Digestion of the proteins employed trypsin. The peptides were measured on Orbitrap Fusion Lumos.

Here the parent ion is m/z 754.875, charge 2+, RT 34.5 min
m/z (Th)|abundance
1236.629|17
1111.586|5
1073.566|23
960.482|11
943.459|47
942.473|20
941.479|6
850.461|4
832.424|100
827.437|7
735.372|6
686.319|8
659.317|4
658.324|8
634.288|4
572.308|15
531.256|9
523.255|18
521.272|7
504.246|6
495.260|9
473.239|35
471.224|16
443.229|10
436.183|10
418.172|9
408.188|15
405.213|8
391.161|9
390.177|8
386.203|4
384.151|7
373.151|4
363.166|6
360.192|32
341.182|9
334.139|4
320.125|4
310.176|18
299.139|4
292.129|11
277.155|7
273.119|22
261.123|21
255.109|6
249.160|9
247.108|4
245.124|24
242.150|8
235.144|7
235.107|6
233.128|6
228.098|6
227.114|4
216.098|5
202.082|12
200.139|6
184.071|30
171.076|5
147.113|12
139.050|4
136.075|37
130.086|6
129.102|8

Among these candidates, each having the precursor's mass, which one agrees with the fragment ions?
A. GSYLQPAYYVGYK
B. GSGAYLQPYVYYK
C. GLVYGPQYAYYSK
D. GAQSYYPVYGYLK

The peptide is GSGAYLQPYVYYK (B). Matched b and y fragment ions: 3 for A, 12 for B, 1 for C and 1 for D.

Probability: 0.99
Annotation:
* 129.10 = y1-18
* 130.09 = y1-17
* 136.08 = immonium Y
* 147.11 = y1
* 184.07 = b3-18
* 202.08 = b3
* 216.10 = internal SGA
* 233.13 = internal PY-28
* 235.11 = internal AY
* 242.15 = internal LQ
* 245.12 = a4
* 249.16 = internal YL-28
* 255.11 = b4-18
* 261.12 = internal PY
* 273.12 = b4
* 277.16 = internal YL
* 292.13 = internal GAY
* 310.18 = y2
* 360.19 = internal PYV
* 405.21 = internal YLQ
* 408.19 = a5
* 418.17 = b5-18
* 436.18 = b5
* 473.24 = y3
* 523.26 = internal PYVY
* 531.26 = b6-18
* 572.31 = y4
* 659.32 = b7-18
* 686.32 = internal PYVYY
* 735.37 = y5
* 832.42 = y6
* 943.46 = y7-17
* 960.48 = y7
* 1073.57 = y8
* 1236.63 = y9